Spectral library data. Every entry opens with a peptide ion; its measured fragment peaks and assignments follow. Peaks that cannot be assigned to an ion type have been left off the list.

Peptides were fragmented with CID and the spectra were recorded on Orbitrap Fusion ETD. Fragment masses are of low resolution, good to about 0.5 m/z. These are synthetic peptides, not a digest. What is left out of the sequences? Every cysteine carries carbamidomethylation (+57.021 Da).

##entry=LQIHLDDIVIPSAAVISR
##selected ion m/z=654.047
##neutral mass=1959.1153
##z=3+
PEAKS
{375.22, 6.5} (y3), {400.84, 78.3} (y8^2+), {457.41, 24.2} (y9^2+),
{474.24, 8.9} (y4), {524.45, 48.1} (b9^2+), {545.30, 12.5} (y5),
{580.97, 98.4} (b10^2+), {616.40, 11.0} (y6), {617.46, 5.7} (y6 iso1),
{629.45, 7.2} (b11^2+), {708.52, 6.7} (b13^2+), {782.39, 7.4} (y8-H2O),
{793.66, 10.2} (b15^2+), {800.47, 100.0} (y8), {801.42, 48.3} (y8 iso1),
{850.23, 16.1} (b16^2+), {893.73, 12.2} (b17^2+), {913.50, 7.9} (y9),
{914.54, 5.5} (y9 iso1), {948.48, 6.3} (b8), {1047.53, 38.3} (b9),
{1048.51, 24.0} (b9 iso1), {1160.60, 29.6} (b10), {1161.57, 24.6} (b10 iso1)
P(correct): 0.99

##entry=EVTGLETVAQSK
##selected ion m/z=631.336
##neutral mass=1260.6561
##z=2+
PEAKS
{201.10, 6.4} (a2), {229.12, 7.3} (b2), {234.14, 13.2} (y2),
{312.12, 7.8} (b3-H2O), {344.20, 7.6} (y3-H2O), {362.11, 18.5} (y3),
{369.13, 20.5} (b4-H2O), {433.21, 64.3} (y4), {434.15, 6.9} (y4 iso1),
{472.24, 6.4} (a5), {482.26, 31.5} (b5-H2O), {500.26, 20.2} (b5),
{508.46, 11.9} (y10-H2O^2+), {517.35, 62.5} (y10^2+), {532.31, 23.2} (y5),
{611.28, 22.6} (b6-H2O), {612.37, 10.7} (b6-H2O iso1), {622.42, 69.4} (precursor-H2O^2+),
{712.38, 11.1} (b7-H2O), {730.43, 5.7} (b7), {744.31, 5.6} (y7-H2O),
{762.38, 100.0} (y7), {763.33, 18.7} (y7 iso1), {811.35, 24.1} (b8-H2O),
{829.34, 15.4} (b8), {875.45, 11.9} (y8), {882.37, 16.8} (b9-H2O),
{900.43, 11.4} (b9), {932.43, 21.2} (y9), {933.40, 7.1} (y9 iso1),
{1028.42, 13.8} (b10), {1033.50, 40.2} (y10), {1034.45, 12.0} (y10 iso1)
P(correct): 0.99